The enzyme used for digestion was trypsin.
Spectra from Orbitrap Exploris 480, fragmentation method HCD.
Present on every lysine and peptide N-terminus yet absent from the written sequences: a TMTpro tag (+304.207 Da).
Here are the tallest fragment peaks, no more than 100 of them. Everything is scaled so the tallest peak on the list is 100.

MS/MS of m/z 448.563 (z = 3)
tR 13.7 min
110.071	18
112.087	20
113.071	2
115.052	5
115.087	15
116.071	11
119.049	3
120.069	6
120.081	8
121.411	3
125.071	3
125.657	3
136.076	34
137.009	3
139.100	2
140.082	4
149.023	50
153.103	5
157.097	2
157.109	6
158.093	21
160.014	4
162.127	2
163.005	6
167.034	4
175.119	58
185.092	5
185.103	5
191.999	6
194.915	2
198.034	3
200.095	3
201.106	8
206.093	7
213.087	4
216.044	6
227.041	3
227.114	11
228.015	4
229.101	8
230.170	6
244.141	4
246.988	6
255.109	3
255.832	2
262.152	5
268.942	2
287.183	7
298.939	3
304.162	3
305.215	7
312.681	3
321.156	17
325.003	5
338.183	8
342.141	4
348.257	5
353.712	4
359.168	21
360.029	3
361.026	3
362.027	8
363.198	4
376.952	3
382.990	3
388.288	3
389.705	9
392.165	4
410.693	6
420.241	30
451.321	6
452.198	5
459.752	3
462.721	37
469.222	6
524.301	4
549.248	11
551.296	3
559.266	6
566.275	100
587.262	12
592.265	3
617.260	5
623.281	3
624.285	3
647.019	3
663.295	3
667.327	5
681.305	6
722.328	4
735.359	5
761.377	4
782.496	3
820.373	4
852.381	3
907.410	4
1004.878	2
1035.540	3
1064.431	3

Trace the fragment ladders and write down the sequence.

Precursor m/z 448.563, charge 3+, neutral mass 1342.667 Da.

Here is the y series, read from the C-terminus and starting from water plus a proton (19.018):
y1 175.119: +156.101 = R
y2 338.183: +163.064 = Y
y3 469.222: +131.039 = M
y4 566.275: +97.053 = P
y5 681.305: +115.030 = D
End of the y ladder to MH+: 662.37 = a gap that this step does not resolve

Reading, N- to C-terminus: <662.37>DPMYR (unresolved stretches are given as masses).

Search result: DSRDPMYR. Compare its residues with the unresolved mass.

662.37 Da is (tmtpro)-DSR, whose residues add up to 662.367.
Its calculated mass is 1342.662 Da, and the precursor gives 1342.667.

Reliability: firm, 99%
Assigned peaks:
- 112.087: immonium R-17
- 136.076: immonium Y
- 157.109: y1-18
- 158.093: y1-17
- 175.119: y1
- 185.092: internal DP-28
- 201.106: internal PM-28
- 213.087: internal DP
- 229.101: internal PM
- 244.141: internal SR
- 305.215: intact tag
- 321.156: y2-17
- 338.183: y2
- 359.168: internal SRD
- 389.705: b4^2
- 392.165: internal PMY
- 410.693: y6-17^2
- 420.241: b1
- 452.198: y3-17
- 462.721: y7^2
- 469.222: y3
- 549.248: y4-17
- 566.275: y4
- 663.295: y5-18
- 681.305: y5
- 761.377: b4-17
- 820.373: y6-17
- 907.410: y7-17